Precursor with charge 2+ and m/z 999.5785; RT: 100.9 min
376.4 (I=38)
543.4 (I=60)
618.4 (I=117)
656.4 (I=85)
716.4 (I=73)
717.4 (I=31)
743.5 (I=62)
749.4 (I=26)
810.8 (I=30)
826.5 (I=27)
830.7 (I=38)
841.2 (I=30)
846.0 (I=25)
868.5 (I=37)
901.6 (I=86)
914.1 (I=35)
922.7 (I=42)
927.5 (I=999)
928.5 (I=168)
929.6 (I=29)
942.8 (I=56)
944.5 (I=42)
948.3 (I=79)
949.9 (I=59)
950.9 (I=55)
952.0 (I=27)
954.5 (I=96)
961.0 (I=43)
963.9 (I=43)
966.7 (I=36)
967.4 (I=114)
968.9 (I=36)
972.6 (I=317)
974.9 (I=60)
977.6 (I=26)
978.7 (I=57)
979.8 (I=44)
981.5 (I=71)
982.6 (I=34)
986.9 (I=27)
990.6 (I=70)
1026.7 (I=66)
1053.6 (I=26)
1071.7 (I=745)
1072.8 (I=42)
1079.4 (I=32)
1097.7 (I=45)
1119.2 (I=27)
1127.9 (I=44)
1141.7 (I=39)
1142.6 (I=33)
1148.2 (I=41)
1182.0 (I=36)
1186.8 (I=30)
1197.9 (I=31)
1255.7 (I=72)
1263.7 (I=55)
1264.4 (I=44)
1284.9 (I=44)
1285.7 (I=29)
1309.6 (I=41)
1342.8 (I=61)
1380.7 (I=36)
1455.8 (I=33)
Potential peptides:
#1 (+229.16)-ALELSGTAVPPDLEK(+229.16) | 99%
Modifications: a TMT 6/10/11-plex tag on the N-terminus and a TMT 6/10/11-plex tag on K15
Molecular formula: C84[13C]8H154N18[15N]2O28
Theoretical neutral mass: 1997.1451 Da
Precursor mass error: -1.3 ppm
Matched intensity: 66%
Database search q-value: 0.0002
Protein: Probable ATP-dependent RNA helicase DDX46 (DDX46, Q7L014)
Location: 737-751
Observed mass: 1997.142 Da
Order taken from the database: A1-E3, G6-T7, P11-D12, L13-E14
What each peak is:
y1 +K(+229.16) 376.4
y3 +LE 618.4
y5 +PD 830.7
y6 +P 927.5
y7 +V 1026.7
y8 +A 1097.7
y10 +GT 1255.7
y11 +S 1342.8
y12 +L 1455.8
b3 +(+229.16)-ALE 543.4
b4 +L 656.4
b5 +S 743.5
b7 +GT 901.6
b8 +A 972.6
b9 +V 1071.7
b12 +PPD 1380.7
y4-NH3 716.4
b8-H2O 954.5
b9-H2O 1053.6
precursor-H2O^2+ 990.6
y4-NH3 isotope 717.4
y6 isotope 928.5
b9 isotope 1072.8

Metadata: The sample originates from Homo sapiens. Sample conditions: fraction: 2. Digest: trypsin. Instrument and fragmentation method: Orbitrap Fusion Lumos, CID. The fragment scans are low resolution (about ±0.5 m/z).